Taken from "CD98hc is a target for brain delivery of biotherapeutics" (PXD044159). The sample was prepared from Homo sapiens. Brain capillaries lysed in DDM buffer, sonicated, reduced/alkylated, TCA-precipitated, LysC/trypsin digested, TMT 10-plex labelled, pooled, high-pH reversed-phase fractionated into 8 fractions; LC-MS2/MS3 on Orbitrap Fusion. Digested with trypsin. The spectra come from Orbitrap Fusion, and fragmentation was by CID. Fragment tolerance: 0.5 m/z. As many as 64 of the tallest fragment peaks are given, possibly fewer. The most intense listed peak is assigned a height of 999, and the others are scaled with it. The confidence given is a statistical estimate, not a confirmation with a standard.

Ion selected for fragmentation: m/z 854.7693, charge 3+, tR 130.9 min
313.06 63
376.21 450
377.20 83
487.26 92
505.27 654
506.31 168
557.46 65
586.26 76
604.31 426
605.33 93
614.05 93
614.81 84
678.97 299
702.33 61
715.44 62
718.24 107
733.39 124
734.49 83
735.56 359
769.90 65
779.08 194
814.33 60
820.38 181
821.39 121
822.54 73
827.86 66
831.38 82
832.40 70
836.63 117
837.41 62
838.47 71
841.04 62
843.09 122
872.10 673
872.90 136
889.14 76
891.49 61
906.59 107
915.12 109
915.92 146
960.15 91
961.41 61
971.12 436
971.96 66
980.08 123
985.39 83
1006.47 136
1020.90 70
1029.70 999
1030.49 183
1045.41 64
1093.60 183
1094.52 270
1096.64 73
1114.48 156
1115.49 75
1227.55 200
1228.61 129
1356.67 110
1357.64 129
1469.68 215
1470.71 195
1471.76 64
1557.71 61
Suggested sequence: (tmt)-VSYQDYEIEISDASEVEK(tmt) - 99%
Formula: C107[13C]8H178N22[15N]2O41 | Precursor mass error: +2.7 ppm | Intensity explained: 74% | Source protein: Interferon-induced GTP-binding protein Mx1 (MX1, P20591) | Organism: Homo sapiens | Order not shown by the fragments: V1-Y6
Ions assigned: 1029.70 is b16^2+ | 872.10 is b13^2+ | 505.27 is y2 | 376.21 is y1 | 971.12 is b15-18^2+ | 604.31 is y3 | 735.56 is b10^2+ | 678.97 is b9^2+ | 1469.68 is b10 | 1227.55 is b8 | 1470.71 is b10 isotope | 779.08 is b11^2+ | 1093.60 is y8 | 820.38 is y5 | 506.31 is y2 isotope | 1114.48 is b7 | 915.92 is b14^2+ | 1006.47 is y7 | 1228.61 is b8 isotope | 733.39 is y4 | 980.08 is b15^2+ | 821.39 is y5 isotope | 836.63 is b12^2+ | 1356.67 is b9 | 906.59 is b14-18^2+ | 605.33 is y3 isotope | 487.26 is y2-18 | 985.39 is b6 | 377.20 is y1 isotope | 586.26 is y3-18 | 1115.49 is b7 isotope | 769.90 is b11-18^2+ | 715.44 is y4-18 | 891.49 is y6